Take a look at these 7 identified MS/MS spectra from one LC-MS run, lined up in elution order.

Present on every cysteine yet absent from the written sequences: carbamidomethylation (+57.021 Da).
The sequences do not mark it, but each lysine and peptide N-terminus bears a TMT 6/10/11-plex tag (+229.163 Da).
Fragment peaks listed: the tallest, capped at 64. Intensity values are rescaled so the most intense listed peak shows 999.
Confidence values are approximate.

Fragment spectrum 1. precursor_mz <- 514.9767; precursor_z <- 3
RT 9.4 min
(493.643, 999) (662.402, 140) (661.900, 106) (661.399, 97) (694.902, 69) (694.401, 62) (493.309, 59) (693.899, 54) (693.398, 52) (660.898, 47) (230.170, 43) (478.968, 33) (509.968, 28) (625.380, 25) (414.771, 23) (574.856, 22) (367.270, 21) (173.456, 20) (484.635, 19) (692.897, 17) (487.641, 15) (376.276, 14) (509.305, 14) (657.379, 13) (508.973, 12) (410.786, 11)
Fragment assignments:
| m/z | ion |
|---|---|
| 376.276 | y1 |
| 367.270 | y2^2 |
| 410.786 | y3^2 |
| 493.643 | p-CH4SO^3 |
| 508.973 | p-H2O^3 |
| 509.305 | p-NH3^3 |
| 230.170 | tag ion |
Interpretation: TTSGM(+15.99)SKK
ID confidence: 90%
Competing matches: none in contention
Chemical formula: C57[13C]12H122N13[15N]3O20S; Theoretical neutral mass: 1541.9056 Da; From protein: Calcium-binding tyrosine phosphorylation-regulated protein (CABYR, O75952); Protein positions: 351-358; Order not shown by the fragments: T1-M5

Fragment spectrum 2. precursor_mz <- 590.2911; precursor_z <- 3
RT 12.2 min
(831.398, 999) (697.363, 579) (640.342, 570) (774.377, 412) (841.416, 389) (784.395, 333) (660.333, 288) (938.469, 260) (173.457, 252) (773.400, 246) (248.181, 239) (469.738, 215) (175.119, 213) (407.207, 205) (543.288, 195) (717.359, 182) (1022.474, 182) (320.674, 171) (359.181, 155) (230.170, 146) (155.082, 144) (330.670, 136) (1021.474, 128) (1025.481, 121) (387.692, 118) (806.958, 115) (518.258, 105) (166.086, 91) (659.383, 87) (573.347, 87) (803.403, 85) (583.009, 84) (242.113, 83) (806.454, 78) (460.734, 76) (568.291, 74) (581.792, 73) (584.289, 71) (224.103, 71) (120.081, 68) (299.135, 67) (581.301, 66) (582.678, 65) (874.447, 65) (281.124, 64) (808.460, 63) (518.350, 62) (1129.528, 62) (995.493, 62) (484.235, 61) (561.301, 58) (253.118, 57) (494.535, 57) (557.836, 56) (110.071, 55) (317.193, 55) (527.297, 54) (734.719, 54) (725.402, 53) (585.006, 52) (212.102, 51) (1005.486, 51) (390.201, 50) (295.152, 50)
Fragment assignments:
| m/z | ion |
|---|---|
| 175.119 | y1 |
| 317.193 | y3 |
| 543.288 | y5 |
| 640.342 | y6 |
| 320.674 | y6^2 |
| 697.363 | y7 |
| 784.395 | y8 |
| 841.416 | y9 |
| 938.469 | y10 |
| 469.738 | y10^2 |
| 995.493 | y11 |
| 390.201 | b1 |
| 518.258 | b3 |
| 660.333 | b5 |
| 717.359 | b6 |
| 774.377 | b7 |
| 831.398 | b8 |
| 1129.528 | b12 |
| 460.734 | y10-H2O^2 |
| 803.403 | a8 |
| 584.289 | p-H2O^3 |
| 155.082 | GP internal |
| 212.102 | GGP internal |
| 224.103 | PGS-H2O internal |
| 242.113 | PGS internal |
| 299.135 | GPGS internal |
| 230.170 | tag ion |
Interpretation: CAGAAGGGPGSGPPEAAR
ID confidence: 99%
Competing matches: none in contention
Chemical formula: C69[13C]4H118N23[15N]O25S; Theoretical neutral mass: 1767.8525 Da; From protein: RalBP1-associated Eps domain-containing protein 2 (REPS2, Q8NFH8); Protein positions: 45-62; Order not shown by the fragments: A2-G3, P14-E15

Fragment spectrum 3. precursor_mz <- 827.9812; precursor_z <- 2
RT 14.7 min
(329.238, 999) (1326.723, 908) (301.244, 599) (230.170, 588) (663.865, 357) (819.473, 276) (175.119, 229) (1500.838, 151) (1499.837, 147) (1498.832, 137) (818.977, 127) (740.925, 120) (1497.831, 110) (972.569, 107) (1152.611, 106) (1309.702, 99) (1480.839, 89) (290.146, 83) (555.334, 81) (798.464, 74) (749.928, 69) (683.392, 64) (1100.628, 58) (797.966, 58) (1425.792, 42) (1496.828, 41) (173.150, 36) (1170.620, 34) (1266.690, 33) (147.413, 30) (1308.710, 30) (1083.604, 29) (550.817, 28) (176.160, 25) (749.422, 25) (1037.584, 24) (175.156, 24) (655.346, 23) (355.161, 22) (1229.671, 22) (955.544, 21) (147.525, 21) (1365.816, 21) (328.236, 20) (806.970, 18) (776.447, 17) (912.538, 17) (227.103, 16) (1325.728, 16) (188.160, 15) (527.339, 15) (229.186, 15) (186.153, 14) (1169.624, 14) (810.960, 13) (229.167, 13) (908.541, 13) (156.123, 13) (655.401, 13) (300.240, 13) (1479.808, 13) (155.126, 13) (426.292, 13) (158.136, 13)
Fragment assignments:
| m/z | ion |
|---|---|
| 175.119 | y1 |
| 290.146 | y2 |
| 776.447 | y4 |
| 972.569 | y6 |
| 1100.628 | y7 |
| 550.817 | y7^2 |
| 1229.671 | y8 |
| 1326.723 | y9 |
| 663.865 | y9^2 |
| 329.238 | b1 |
| 426.292 | b2 |
| 555.334 | b3 |
| 683.392 | b4 |
| 1365.816 | b8 |
| 1480.839 | b9 |
| 740.925 | b9^2 |
| 955.544 | y6-NH3 |
| 1083.604 | y7-NH3 |
| 1308.710 | y9-H2O |
| 1309.702 | y9-NH3 |
| 655.346 | y9-NH3^2 |
| 301.244 | a1 |
| 527.339 | a3 |
| 655.401 | a4 |
| 818.977 | p-H2O^2 |
| 819.473 | p-NH3^2 |
| 227.103 | PE internal |
| 355.161 | PEQ internal |
| 908.541 | PEQPVK internal |
| 230.170 | tag ion |
Interpretation: VPEQPVKEDR
ID confidence: 99%
Competing matches: none in contention
Chemical formula: C67[13C]8H125N17[15N]2O22; Theoretical neutral mass: 1653.9456 Da; From protein: A-kinase anchor protein 3 (AKAP3, O75969); Protein positions: 617-626; Order not shown by the fragments: P5-V6, K7-E8

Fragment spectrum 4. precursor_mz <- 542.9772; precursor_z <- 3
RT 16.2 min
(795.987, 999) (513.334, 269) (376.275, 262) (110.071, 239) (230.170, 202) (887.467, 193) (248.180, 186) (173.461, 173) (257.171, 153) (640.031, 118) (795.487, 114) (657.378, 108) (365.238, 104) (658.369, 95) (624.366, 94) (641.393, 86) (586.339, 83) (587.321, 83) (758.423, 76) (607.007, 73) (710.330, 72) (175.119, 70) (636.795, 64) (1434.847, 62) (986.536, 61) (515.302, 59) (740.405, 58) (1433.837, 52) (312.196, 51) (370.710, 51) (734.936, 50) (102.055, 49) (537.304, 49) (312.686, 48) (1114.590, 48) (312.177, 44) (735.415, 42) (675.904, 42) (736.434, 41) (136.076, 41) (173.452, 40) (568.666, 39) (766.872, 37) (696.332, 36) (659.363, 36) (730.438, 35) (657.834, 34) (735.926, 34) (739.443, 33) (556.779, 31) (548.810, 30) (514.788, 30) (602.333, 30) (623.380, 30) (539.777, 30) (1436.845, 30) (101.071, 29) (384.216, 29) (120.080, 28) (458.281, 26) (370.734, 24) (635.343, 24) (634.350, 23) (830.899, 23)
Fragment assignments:
| m/z | ion |
|---|---|
| 376.275 | y1 |
| 513.334 | y2 |
| 257.171 | y2^2 |
| 641.393 | y3 |
| 370.734 | y4^2 |
| 515.302 | b3 |
| 586.339 | b4 |
| 657.378 | b5 |
| 758.423 | b6 |
| 887.467 | b7 |
| 986.536 | b8 |
| 1114.590 | b9 |
| 623.380 | y3-H2O |
| 624.366 | y3-NH3 |
| 312.686 | y3-NH3^2 |
| 537.304 | p-NH3^3 |
| 101.071 | immonium Q |
| 102.055 | immonium E |
| 110.071 | immonium H |
| 230.170 | tag ion |
Interpretation: VADAATEVQHK
ID confidence: 99%
Competing matches: none in contention
Chemical formula: C65[13C]8H121N17[15N]2O22; Theoretical neutral mass: 1625.9143 Da; From protein: Centrosomal protein of 170 kDa (CEP170, Q5SW79); Protein positions: 143-153; Order not shown by the fragments: V1-D3

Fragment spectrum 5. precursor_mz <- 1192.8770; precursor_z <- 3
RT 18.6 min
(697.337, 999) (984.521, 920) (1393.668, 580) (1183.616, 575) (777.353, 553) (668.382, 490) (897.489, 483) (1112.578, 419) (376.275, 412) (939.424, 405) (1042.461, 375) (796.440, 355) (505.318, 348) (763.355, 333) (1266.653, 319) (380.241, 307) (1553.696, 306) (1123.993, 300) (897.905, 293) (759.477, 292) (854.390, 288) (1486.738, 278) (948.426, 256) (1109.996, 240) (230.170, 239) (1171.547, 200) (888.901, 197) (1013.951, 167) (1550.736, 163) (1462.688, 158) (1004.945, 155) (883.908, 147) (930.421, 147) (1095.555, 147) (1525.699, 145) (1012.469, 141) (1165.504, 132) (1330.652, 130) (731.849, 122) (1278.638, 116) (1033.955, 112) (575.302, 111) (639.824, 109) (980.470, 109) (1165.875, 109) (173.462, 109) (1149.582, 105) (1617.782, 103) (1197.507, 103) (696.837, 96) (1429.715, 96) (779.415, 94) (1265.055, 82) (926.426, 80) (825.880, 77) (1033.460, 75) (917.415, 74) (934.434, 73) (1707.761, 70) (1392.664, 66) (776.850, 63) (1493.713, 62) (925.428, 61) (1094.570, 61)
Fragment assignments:
| m/z | ion |
|---|---|
| 376.275 | y1 |
| 505.318 | y2 |
| 668.382 | y3 |
| 796.440 | y4 |
| 897.489 | y5 |
| 984.521 | y6 |
| 1112.578 | y7 |
| 1183.616 | y8 |
| 1330.652 | y9 |
| 1493.713 | y10 |
| 1550.736 | y11 |
| 1012.469 | y16^2 |
| 759.477 | b3 |
| 380.241 | b3^2 |
| 575.302 | b6^2 |
| 1278.638 | b7 |
| 639.824 | b7^2 |
| 1393.668 | b8 |
| 697.337 | b8^2 |
| 1553.696 | b9 |
| 777.353 | b9^2 |
| 825.880 | b10^2 |
| 1707.761 | b11 |
| 854.390 | b11^2 |
| 897.905 | b12^2 |
| 948.426 | b13^2 |
| 1013.951 | b14^2 |
| 1042.461 | b15^2 |
| 1123.993 | b16^2 |
| 1197.507 | b17^2 |
| 779.415 | y4-NH3 |
| 1094.570 | y7-H2O |
| 1095.555 | y7-NH3 |
| 1266.653 | y9-CH4SO |
| 1429.715 | y10-CH4SO |
| 1486.738 | y11-CH4SO |
| 1617.782 | y12-CH4SO |
| 926.426 | y14-H2O^2 |
| 980.470 | y16-CH4SO^2 |
| 888.901 | b12-H2O^2 |
| 939.424 | b13-H2O^2 |
| 1004.945 | b14-H2O^2 |
| 1033.460 | b15-H2O^2 |
| 1033.955 | b15-NH3^2 |
| 1525.699 | a9 |
| 1171.547 | p-CH4SO^3 |
| 230.170 | tag ion |
Interpretation: GKDTCEEDCPGSTMGYM(+15.99)AQSTQYEK
ID confidence: 99%
Competing matches: none in contention
Chemical formula: C139[13C]12H237N34[15N]3O54S4; Theoretical neutral mass: 3575.6133 Da; From protein: A-kinase anchor protein 4 (AKAP4, Q5JQC9); Protein positions: 562-586; Order not shown by the fragments: G1-D3, T4-E6

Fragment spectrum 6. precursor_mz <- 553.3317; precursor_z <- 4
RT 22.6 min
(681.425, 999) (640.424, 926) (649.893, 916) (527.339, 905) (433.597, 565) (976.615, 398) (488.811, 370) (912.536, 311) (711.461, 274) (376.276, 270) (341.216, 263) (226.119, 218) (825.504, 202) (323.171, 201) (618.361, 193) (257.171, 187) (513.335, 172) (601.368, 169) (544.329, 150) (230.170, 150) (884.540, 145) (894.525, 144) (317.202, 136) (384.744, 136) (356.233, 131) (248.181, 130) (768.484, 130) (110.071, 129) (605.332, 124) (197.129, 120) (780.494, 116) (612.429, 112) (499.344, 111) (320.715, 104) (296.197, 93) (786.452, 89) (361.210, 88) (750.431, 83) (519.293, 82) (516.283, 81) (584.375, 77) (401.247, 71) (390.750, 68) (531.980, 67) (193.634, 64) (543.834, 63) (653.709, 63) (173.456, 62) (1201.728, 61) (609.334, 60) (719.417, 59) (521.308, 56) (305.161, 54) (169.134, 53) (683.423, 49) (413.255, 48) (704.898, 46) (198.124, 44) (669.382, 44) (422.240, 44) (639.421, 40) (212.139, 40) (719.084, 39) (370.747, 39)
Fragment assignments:
| m/z | ion |
|---|---|
| 376.276 | y1 |
| 513.335 | y2 |
| 257.171 | y2^2 |
| 584.375 | y3 |
| 681.425 | y4 |
| 341.216 | y4^2 |
| 780.494 | y5 |
| 390.750 | y5^2 |
| 976.615 | y7 |
| 488.811 | y7^2 |
| 1201.728 | y9 |
| 601.368 | y9^2 |
| 401.247 | y9^3 |
| 649.893 | y10^2 |
| 433.597 | y10^3 |
| 750.431 | y13^2 |
| 317.202 | b1 |
| 527.339 | b3 |
| 640.424 | b4 |
| 711.461 | b5 |
| 768.484 | b6 |
| 825.504 | b7 |
| 912.536 | b8 |
| 544.329 | y8-NH3^2 |
| 894.525 | b8-H2O |
| 499.344 | a3 |
| 612.429 | a4 |
| 884.540 | a8 |
| 169.134 | PV-CO internal |
| 197.129 | PV internal |
| 198.124 | PQ-CO internal |
| 226.119 | PQ internal |
| 296.197 | PVV internal |
| 323.171 | PPQ internal |
| 422.240 | PQPV internal |
| 519.293 | PPQPV internal |
| 521.308 | PQPVV internal |
| 618.361 | PPQPVV internal |
| 110.071 | immonium H |
| 230.170 | tag ion |
Interpretation: SPLLAGGSPPQPVVPAHK
ID confidence: 99%
Competing matches: none in contention
Chemical formula: C96[13C]8H170N24[15N]2O26; Theoretical neutral mass: 2209.2989 Da; From protein: Nucleoporin NUP35 (NUP35, Q8NFH5); Protein positions: 66-83; Order not shown by the fragments: P2-L3, P10-Q11, P12-V13

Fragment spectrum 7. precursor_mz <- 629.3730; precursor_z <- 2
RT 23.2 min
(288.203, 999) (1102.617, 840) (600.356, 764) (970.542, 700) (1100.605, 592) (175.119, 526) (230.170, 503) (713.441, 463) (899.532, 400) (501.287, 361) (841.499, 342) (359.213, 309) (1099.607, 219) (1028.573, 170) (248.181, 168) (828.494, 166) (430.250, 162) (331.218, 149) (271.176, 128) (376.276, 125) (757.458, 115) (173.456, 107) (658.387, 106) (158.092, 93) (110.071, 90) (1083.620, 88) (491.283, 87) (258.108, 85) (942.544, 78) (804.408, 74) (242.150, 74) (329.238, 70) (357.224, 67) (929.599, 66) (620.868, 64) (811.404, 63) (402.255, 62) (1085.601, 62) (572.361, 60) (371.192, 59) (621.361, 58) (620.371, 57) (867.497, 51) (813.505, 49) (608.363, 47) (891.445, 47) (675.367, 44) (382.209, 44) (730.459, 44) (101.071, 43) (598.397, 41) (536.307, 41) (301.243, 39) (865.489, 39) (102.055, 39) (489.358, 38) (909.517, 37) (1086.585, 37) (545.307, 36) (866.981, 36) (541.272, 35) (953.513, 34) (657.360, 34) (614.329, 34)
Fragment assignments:
| m/z | ion |
|---|---|
| 175.119 | y1 |
| 288.203 | y2 |
| 545.307 | y4 |
| 658.387 | y5 |
| 757.458 | y6 |
| 828.494 | y7 |
| 899.532 | y8 |
| 359.213 | b1 |
| 430.250 | b2 |
| 501.287 | b3 |
| 600.356 | b4 |
| 713.441 | b5 |
| 841.499 | b6 |
| 970.542 | b7 |
| 1083.620 | b8 |
| 158.092 | y1-NH3 |
| 271.176 | y2-NH3 |
| 953.513 | b7-NH3 |
| 331.218 | a1 |
| 402.255 | a2 |
| 572.361 | a4 |
| 813.505 | a6 |
| 942.544 | a7 |
| 620.371 | p-H2O^2 |
| 242.150 | LQ internal |
| 258.108 | QE internal |
| 371.192 | LQE internal |
| 101.071 | immonium Q |
| 102.055 | immonium E |
| 230.170 | tag ion |
| 620.868 | p-H2O^2+i |
Interpretation: EAAVLQEIR
ID confidence: 99%
Competing matches: none in contention
Chemical formula: C52[13C]4H97N14[15N]O17; Theoretical neutral mass: 1256.7291 Da; From protein: Interferon-inducible GTPase 5 (IRGC, Q6NXR0); Protein positions: 187-195; Order not shown by the fragments: none

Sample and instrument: The sample analysed here came from Homo sapiens. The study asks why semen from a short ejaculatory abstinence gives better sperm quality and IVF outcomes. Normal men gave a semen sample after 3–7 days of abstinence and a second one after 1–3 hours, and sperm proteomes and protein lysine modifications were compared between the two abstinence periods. Sample conditions: material: sperm from semen; clinical group: normal. The proteins were cleaved with trypsin. Instrument used: Orbitrap Fusion. Fragmentation used: HCD.